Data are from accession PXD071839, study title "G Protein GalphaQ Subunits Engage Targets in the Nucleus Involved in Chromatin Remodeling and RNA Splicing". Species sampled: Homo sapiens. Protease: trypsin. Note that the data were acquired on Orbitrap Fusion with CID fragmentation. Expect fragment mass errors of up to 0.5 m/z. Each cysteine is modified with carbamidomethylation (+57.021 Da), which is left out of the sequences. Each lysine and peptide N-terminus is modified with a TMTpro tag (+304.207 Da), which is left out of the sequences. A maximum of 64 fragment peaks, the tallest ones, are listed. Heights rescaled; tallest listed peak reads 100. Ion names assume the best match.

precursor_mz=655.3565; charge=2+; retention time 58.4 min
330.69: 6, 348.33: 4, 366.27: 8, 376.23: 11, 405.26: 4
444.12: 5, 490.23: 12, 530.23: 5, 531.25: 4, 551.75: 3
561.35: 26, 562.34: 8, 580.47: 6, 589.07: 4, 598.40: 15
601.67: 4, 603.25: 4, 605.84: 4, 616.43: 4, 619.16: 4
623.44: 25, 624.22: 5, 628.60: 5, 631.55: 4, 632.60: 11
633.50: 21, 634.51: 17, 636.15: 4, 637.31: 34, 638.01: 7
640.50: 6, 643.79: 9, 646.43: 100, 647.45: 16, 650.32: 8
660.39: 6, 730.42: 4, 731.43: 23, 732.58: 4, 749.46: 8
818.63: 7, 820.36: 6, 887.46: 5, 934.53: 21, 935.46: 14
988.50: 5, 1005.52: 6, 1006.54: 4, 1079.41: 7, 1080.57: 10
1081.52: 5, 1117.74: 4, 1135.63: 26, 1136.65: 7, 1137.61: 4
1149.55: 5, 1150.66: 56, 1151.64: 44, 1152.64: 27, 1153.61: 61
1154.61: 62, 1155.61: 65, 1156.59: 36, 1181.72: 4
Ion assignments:
405.26 → y(3)
650.32 → y(6)
749.46 → y(7)
820.36 → y(8)
934.53 → y(9)
376.23 → b(1)
490.23 → b(2)
561.35 → b(3)
660.39 → b(4)
731.43 → b(5)
1006.54 → b(8)
1135.63 → b(9)
887.46 → b(7)-H2O
988.50 → b(8)-H2O
348.33 → a(1)
646.43 → parent-H2O 2+
562.34 → b(3) M+1
732.58 → b(5) M+1
935.46 → y(9) M+1
1136.65 → b(9) M+1
Candidates, best first:
#1 ANAVASSTER - 99%
Elemental formula: C47[13C]7H93N15[15N]2O20
Mass error: +2.0 ppm
Matched intensity: 32%
Cleavages seen: 8 of 9
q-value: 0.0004
Taxon: Homo sapiens
Measured neutral mass: 1308.698 Da